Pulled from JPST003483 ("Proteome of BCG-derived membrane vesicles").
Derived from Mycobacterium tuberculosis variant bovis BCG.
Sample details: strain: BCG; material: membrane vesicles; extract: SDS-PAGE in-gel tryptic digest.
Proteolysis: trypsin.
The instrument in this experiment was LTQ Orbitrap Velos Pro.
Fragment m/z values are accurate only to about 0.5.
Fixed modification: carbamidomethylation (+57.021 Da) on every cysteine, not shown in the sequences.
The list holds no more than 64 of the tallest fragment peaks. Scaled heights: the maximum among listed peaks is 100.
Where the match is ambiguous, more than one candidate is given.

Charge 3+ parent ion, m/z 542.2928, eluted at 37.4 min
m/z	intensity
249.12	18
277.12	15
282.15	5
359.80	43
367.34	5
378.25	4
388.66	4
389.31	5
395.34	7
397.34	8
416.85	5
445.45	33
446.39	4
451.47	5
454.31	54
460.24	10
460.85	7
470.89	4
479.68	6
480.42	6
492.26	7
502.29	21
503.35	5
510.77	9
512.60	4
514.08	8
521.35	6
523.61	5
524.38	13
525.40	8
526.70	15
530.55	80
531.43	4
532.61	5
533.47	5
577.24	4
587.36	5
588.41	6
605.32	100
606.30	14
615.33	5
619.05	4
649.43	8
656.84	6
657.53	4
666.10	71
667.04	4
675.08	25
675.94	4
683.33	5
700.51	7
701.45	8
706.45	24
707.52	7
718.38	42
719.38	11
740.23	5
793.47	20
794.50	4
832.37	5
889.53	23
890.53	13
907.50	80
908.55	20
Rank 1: M[Dioxidation]LTNLINSGFILEK (85%)
Formula: C72H121N17O23S | Monoisotopic mass: 1623.8542 Da | Mass error: +1.5 ppm | Bond coverage: 10 of 13 | Organism: Mycobacterium tuberculosis | Measured neutral mass: 1623.857 Da | Order not shown by the fragments: M1-L2, L12-K14
Identified fragments:
249.12 a2
277.12 b2
359.80 b6^2
378.25 b3
389.31 y3
397.34 y7^2
445.45 y8-H2O^2
454.31 y8^2
460.24 b8^2
492.26 b4
502.29 y4
503.35 y4 iso1
510.77 y9^2
605.32 b5
606.30 b5 iso1
649.43 y5
675.08 y12^2
701.45 b6-NH3
706.45 y6
707.52 y6 iso1
718.38 b6
719.38 b6 iso1
793.47 y7
794.50 y7 iso1
832.37 b7
889.53 y8-H2O
890.53 y8-H2O iso1
907.50 y8
908.55 y8 iso1